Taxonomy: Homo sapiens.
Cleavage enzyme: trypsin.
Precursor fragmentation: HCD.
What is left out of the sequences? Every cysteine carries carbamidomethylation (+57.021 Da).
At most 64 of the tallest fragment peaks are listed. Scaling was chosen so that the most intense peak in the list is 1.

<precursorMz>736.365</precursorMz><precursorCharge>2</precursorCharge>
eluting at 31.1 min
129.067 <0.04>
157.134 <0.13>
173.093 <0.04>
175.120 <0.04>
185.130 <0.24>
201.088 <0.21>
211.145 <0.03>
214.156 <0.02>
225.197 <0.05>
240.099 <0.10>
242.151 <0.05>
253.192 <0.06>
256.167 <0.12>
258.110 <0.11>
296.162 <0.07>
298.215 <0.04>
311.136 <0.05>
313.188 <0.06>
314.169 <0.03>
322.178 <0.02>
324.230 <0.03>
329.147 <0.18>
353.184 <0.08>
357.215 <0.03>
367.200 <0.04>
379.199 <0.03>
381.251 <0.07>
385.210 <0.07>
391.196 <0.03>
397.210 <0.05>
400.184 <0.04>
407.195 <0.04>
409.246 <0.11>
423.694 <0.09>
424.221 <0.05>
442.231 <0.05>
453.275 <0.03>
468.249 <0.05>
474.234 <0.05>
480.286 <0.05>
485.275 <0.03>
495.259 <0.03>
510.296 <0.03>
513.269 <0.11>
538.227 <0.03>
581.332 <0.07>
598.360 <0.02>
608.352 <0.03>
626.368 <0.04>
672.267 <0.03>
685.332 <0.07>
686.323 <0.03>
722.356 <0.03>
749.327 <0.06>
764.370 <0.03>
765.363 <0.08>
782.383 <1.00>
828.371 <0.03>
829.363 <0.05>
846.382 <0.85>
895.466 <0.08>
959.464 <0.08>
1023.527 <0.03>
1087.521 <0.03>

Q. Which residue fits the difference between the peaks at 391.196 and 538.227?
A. The peaks are 147.031 apart, matching methionine (M) with oxidation with residue mass 147.035.

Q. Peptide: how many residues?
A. Residue count: 13.

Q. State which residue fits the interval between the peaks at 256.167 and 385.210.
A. Gap: 129.043 | Match: glutamate (E) | Residue mass: 129.043

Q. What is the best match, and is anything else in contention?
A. ALAEQLPPNM(+15.99)SER [99%]

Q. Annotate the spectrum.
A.
ion	m/z
y1	175.12
y3	391.20
y4	538.23
y6	749.33
y7	846.38
y7++	423.69
y8	959.46
y9	1087.52
b2	185.13
b3	256.17
b4	385.21
b5	513.27
y4-CH4SO	474.23
y6-CH4SO	685.33
y7-CH4SO	782.38
y7-H2O	828.37
y8-CH4SO	895.47
y9-CH4SO	1023.53
b4-H2O	367.20
b5-H2O	495.26
a2	157.13
a4	357.22
a5	485.28
int(AEQ-H2O)	311.14
int(AEQ)	329.15
int(LAEQ)	442.23
int(EQLP)	468.25
int(PPNM(+15.99)SE)	672.27

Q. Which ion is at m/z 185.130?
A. The ion observed at m/z 185.130 is b2. It represents the first 2 residues (AL), charge 1+.

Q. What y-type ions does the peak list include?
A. y1, y3, y4, y6, y7, y8 and y9.

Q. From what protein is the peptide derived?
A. Glutathione hydrolase 7 (GGT7, Q9UJ14), residues 275 to 287.

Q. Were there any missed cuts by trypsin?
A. None were missed.